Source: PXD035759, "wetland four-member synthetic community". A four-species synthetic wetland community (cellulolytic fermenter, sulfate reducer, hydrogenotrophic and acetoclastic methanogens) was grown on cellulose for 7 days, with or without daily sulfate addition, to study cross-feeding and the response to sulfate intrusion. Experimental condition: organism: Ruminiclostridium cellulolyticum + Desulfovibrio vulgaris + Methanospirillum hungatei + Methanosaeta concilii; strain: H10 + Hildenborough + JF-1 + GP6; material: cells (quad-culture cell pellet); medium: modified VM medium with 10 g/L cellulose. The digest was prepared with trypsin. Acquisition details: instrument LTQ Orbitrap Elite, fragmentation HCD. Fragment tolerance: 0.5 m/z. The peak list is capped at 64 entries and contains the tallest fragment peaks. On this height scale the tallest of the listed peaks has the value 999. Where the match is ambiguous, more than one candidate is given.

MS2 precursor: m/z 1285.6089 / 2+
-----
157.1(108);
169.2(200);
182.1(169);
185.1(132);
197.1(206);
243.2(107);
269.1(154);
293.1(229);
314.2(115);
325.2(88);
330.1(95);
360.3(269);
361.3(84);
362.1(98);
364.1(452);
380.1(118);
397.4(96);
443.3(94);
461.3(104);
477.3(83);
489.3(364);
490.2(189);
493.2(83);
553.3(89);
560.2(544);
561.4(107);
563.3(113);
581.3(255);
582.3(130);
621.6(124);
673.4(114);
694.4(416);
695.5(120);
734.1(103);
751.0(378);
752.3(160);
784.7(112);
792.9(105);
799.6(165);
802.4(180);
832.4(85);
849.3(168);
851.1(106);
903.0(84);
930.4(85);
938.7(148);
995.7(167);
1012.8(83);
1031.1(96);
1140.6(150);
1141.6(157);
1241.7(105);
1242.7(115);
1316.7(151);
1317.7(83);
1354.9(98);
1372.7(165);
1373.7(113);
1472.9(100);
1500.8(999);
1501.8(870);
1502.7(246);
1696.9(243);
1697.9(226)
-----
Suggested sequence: AISATHIGPYETMQPVYEAIESY (0.99)
Modifications: none
Molecular formula: C116H172N26O38S
Theoretical neutral mass: 2569.2047 Da
Mass error: -0.5 ppm
Backbone bonds with an ion: 12 of 22
Explained peaks: 157.1 is a(2); 182.1 is y(1); 185.1 is b(2); 269.1 is y(2); 325.2 is b(4)-H2O; 380.1 is y(3)-H2O; 493.2 is y(4)-H2O; 553.3 is a(6); 563.3 is b(6)-H2O; 581.3 is b(6); 582.3 is y(5); 621.6 is b(12)++; 694.4 is b(7); 695.5 is b(7) M+1; 751.0 is b(14)++; 799.6 is b(15)++; 1140.6 is b(11); 1241.7 is b(12); 1372.7 is b(13); 1373.7 is b(13) M+1; 1500.8 is b(14); 1501.8 is b(14) M+1; 1696.9 is b(16); 1697.9 is b(16) M+1